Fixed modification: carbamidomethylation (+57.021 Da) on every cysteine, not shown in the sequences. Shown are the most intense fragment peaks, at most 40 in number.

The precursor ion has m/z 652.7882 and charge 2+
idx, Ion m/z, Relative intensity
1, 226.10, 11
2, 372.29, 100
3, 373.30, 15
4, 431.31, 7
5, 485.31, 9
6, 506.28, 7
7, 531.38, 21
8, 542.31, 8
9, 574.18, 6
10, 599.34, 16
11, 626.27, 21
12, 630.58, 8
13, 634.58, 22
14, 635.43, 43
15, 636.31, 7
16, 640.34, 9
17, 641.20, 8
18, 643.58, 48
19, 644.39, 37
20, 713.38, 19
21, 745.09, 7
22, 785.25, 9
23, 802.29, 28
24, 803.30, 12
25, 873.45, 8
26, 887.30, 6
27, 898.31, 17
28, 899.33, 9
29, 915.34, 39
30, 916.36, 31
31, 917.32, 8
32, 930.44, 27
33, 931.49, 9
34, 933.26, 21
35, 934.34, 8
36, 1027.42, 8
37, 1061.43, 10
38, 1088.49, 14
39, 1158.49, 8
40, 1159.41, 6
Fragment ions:
226.10  b2-H2O
372.29  y3
373.30  y3 M+1
485.31  y4
531.38  y10²⁺
542.31  y5
574.18  b5-H2O
599.34  y6
643.58  prec-H2O²⁺
713.38  y7
745.09  b7-H2O
802.29  b8-H2O
803.30  b8-H2O M+1
873.45  y8
915.34  b9-H2O
930.44  y9
931.49  y9 M+1
933.26  b9
934.34  b9 M+1
1061.43  y10
1158.49  b11
1159.41  b11 M+1
Likeliest peptide: ENMGCNGGLPQK (near certain)
Monoisotopic mass: 1303.5649 Da
Matched intensity: 62%
Cleavages seen: 9 of 11
Measured neutral mass: 1303.562 Da
Order not shown by the fragments: E1-N2, P10-Q11

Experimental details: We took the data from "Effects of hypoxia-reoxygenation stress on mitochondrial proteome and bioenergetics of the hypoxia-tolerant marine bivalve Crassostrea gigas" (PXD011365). Sampled organism(s): Magallana gigas. The sample: material: gill mitochondria; extract: phosphoprotein-enriched mitochondrial proteins. Proteins were cut into peptides with trypsin. Fragment tolerance: 0.5 m/z.